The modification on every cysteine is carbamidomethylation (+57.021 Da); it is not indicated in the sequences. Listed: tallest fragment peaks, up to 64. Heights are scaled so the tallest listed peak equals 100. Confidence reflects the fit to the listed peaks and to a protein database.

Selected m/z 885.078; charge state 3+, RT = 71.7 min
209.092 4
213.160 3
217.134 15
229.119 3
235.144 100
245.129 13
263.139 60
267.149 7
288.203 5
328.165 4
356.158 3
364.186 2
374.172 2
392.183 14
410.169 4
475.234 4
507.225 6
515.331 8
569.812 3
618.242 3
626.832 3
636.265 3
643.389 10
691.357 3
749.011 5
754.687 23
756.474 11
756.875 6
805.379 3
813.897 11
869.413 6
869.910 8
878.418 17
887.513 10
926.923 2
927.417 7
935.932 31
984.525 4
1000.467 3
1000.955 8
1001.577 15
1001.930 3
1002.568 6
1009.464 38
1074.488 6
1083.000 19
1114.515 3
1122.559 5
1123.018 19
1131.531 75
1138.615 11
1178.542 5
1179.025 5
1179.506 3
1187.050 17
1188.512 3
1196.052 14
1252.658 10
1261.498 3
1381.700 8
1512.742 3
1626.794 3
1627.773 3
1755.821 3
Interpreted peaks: y2 288.203, y4 515.331, y5 643.389, y6 756.474, y7 887.513, y9 1138.615, y9++ 569.812, y10 1252.658, y10++ 626.832, y11 1381.700, y11++ 691.357, y12 1512.742, y12++ 756.875, y13 1626.794, y13++ 813.897, y14 1755.821, y14++ 878.418, y15++ 935.932, y16++ 1009.464, y17++ 1083.000, y18++ 1131.531, y18+++ 754.687, y19++ 1196.052, b2 263.139, b3 392.183, y8-NH3 984.525, y13-NH3++ 805.379, y14-H2O++ 869.413, y14-NH3++ 869.910, y15-H2O++ 926.923, y15-NH3++ 927.417, y16-H2O++ 1000.467, y16-NH3++ 1000.955, y17-NH3++ 1074.488, y18-NH3++ 1123.018, y19-H2O++ 1187.050, b2-H2O 245.129, b3-H2O 374.172, a2 235.144, a3 364.186, int VE 229.119, int FFD 410.169, int PFFD 507.225, int PFFDE 636.265
What it could be: {"YVEPFFDENMENHNMLQNILR": "99%"}
Formula: C117H173N31O36S2; Theoretical neutral mass: 2652.2101 Da; Intensity explained: 86%; Cleavages seen: 16 of 20; Protein match: Uncharacterized protein (PSYICH_LOCUS10826, A0A9P0CZT8); Neutral mass: 2652.212 Da

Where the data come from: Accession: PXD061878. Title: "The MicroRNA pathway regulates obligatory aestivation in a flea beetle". Sample species: Psylliodes chrysocephalus. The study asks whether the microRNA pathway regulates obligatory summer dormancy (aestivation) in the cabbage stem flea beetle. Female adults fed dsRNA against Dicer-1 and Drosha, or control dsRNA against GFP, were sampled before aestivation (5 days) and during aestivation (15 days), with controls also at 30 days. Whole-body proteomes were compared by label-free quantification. Experimental condition: material: whole body, adult females (pool of 4). Proteins were proteolysed with trypsin. Run on Q Exactive, fragmented with HCD.